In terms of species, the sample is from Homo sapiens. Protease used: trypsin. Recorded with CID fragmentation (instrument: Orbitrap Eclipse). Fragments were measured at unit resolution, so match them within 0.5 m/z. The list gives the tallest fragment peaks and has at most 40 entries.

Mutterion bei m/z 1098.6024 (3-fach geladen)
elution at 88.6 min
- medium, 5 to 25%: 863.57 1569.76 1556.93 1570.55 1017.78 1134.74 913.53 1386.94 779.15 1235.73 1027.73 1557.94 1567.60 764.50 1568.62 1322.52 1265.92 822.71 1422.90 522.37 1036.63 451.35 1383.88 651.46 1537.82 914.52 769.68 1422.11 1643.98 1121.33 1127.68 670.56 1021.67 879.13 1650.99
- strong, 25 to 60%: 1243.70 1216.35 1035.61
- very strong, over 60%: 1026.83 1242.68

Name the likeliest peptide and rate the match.
(+304.21)-FEQGFITDPVVLSPSHTVGDVLEAK(+304.21) 99%

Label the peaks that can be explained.
  451.35 y(1)
  522.37 y(2)
  651.46 y(3)
  670.56 b(9)++
  764.50 y(4)
  779.15 y(12)++
  822.71 y(13)++
  863.57 y(5)
  879.13 y(14)++
  913.53 b(5)
  914.52 b(5) isotope
  1017.78 y(17)-H2O++
  1026.83 y(17)++
  1035.61 y(7)
  1036.63 y(7) isotope
  1121.33 b(18)-H2O++
  1127.68 b(7)
  1134.74 y(8)
  1216.35 b(20)++
  1235.73 y(9)
  1242.68 b(8)
  1243.70 b(8) isotope
  1265.92 b(21)++
  1322.52 b(22)++
  1386.94 b(23)++
  1422.11 y(24)++ or b(24)++
  1537.82 b(11)
  1556.93 y(12)
  1557.94 y(12) isotope
  1643.98 y(13)
  1650.99 b(12)